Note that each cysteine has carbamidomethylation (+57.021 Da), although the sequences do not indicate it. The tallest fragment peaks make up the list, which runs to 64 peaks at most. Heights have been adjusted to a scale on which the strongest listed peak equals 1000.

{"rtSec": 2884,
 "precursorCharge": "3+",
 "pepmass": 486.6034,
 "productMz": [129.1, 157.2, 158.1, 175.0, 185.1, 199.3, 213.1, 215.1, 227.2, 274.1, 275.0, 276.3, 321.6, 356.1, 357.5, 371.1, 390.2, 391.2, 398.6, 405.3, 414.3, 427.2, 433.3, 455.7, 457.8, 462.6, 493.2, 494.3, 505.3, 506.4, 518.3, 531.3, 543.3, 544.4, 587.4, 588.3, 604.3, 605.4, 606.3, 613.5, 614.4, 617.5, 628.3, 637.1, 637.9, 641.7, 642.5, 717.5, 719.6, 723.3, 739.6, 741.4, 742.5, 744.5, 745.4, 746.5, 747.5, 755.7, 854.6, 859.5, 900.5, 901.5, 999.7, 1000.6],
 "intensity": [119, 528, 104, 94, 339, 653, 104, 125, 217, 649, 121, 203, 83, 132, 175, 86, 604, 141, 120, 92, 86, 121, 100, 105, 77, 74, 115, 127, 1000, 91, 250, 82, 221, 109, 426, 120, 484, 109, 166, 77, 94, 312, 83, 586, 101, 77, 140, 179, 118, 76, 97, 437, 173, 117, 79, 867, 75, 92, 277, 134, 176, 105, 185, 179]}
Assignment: VGKIEDVLVDGTGR (firm, 99%)
PTMs: none
Error: -0.1 ppm
Intensity explained: 35%
Bond coverage: 6 of 13
Observed mass: 1456.788 Da
Residues whose order the peaks leave open: V1-G2, I4-V7, G11-R14
Fragment ions: 390.2 = y4, 505.3 = y5, 604.3 = y6, 717.5 = y7, 587.4 = y11²⁺, 157.2 = b2, 741.4 = b7, 854.6 = b8, 129.1 = a2, 642.5 = b6 or b13²⁺, 391.2 = y4+i, 506.4 = y5+i, 605.4 = y6+i, 742.5 = b7+i

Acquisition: Biological source: Methylorubrum extorquens PA1. The sample: strain: PA1; material: bacterial cells. Digestion protease: trypsin. Peptides were fragmented with HCD and the spectra were recorded on Orbitrap Fusion. Expect fragment mass errors of up to 0.5 m/z.